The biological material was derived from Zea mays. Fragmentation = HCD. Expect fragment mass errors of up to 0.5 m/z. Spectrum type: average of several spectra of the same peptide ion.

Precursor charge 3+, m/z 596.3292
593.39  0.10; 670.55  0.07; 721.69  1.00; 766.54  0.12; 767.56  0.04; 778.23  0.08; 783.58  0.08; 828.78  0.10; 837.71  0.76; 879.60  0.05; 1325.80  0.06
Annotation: y(5) 670.55 | y(6) +L 783.58 | y(12)^2 721.69 | y(14)^2 +TM 837.71 | y(6)-17 766.54 | y(7)-17 879.60 | y(11)-17 1325.80 | y(14)-18^2 or y(14)-17^2 828.78 | y(6)-17 isotope 767.56
Top hit: LTMVSTEEILLERPR (90%)
PTMs: none
Calculated monoisotopic mass: 1785.9659 Da